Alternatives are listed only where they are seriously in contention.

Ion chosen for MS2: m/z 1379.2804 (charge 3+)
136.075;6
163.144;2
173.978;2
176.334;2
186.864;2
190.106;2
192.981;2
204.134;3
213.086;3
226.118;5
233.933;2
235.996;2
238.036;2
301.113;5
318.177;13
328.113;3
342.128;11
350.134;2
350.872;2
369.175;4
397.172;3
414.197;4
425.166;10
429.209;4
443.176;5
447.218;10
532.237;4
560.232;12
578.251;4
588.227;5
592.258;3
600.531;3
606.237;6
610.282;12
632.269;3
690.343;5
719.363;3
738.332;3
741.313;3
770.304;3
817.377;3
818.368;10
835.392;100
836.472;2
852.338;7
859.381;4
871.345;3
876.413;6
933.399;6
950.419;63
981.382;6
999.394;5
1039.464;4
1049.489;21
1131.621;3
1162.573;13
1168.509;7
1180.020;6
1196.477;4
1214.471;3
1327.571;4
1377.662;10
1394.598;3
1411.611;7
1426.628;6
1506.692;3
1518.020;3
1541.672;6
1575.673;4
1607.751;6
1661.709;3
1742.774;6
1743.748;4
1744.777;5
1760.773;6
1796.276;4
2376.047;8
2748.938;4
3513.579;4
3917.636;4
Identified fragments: 204.13 (y2), 318.18 (y3), 447.22 (y4), 610.28 (y5), 835.39 (y7), 950.42 (y8), 1049.49 (y9), 1162.57 (y10), 1377.66 (y12), 1506.69 (y13), 1607.75 (y14), 2376.05 (y20), 301.11 (b3), 414.20 (b4), 690.34 (b6), 876.41 (b8), 1039.46 (b9), 1168.51 (b10), 1411.61 (b12), 1661.71 (b14), 1760.77 (b15), 429.21 (y4-H2O), 817.38 (y7-H2O), 818.37 (y7-NH3), 933.40 (y8-NH3), 1180.02 (y20-NH3^2+), 397.17 (b4-NH3), 560.23 (b5-NH3), 859.38 (b8-NH3), 1394.60 (b12-NH3), 1742.77 (b15-H2O), 1743.75 (b15-NH3), 213.09 (internal PD), 226.12 (internal PQ), 342.13 (internal PDE), 350.13 (internal GEY), 443.18 (internal PDET), 606.24 (internal PDETY), 632.27 (internal PQYEN), 136.08 (Imm-Y)
Candidates, best first:
  QGDIYLGEYEGWYSVPDETYYTESQLVDPQYENGK, probability 99%
Modified residues: none
Theoretical neutral mass: 4134.8171 Da
Matched intensity: 74%
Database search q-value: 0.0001
Taxon: Staphylococcus aureus

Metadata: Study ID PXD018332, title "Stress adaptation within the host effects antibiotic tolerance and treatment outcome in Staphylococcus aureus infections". Sampled organism(s): Staphylococcus aureus. The study asks how host-mediated stress (acidic pH, neutrophils, murine abscesses) and antibiotic treatment promote antibiotic-tolerant persisters in Staphylococcus aureus. Proteomics of insoluble protein fractions was used to link protein aggregation with dormancy and regrowth. The sample: extract: insoluble protein fraction, trypsin digest. Enzymatic digestion was performed using trypsin. Tandem mass spectra were obtained on Q Exactive.